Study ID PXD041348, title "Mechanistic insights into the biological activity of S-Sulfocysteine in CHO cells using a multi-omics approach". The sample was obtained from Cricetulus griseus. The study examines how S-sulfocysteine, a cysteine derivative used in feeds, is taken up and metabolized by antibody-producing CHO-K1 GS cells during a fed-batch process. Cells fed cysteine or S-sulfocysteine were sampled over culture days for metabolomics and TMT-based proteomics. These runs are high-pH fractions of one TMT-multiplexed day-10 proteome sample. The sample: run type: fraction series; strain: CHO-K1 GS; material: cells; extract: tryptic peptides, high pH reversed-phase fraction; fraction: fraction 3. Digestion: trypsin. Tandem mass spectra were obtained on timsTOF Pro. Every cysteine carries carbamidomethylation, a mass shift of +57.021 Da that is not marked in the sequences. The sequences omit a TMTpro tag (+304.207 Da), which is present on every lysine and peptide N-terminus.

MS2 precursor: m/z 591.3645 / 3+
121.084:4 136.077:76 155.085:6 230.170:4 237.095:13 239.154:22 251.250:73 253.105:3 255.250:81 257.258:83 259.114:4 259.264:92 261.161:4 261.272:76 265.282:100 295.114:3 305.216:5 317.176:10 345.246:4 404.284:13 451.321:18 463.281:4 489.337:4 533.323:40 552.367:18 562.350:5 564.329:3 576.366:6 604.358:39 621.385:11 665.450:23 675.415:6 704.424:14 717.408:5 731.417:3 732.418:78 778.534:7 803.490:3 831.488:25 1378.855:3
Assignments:
m/z 451.321: y1 +K
m/z 552.367: y2 +T
m/z 665.450: y3 +L
m/z 778.534: y4 +I
m/z 404.284: b1 +V
m/z 533.323: b2 +E
m/z 604.358: b3 +A
m/z 732.418: b4 +Q
m/z 831.488: b5 +V
m/z 576.366: a3
m/z 704.424: a4
m/z 803.490: a5
m/z 136.077: immonium Y
m/z 305.216: intact tag
What it could be:
1) VEAQVYILTK - very strong
PTMs: only the fixed ones
Chemical formula: C70[13C]14H140N14[15N]4O22
Calculated monoisotopic mass: 1771.0741 Da
Explained intensity: 37%
Bond coverage: 9 of 9
Precursor neutral mass: 1771.072 Da
Order taken from the database: none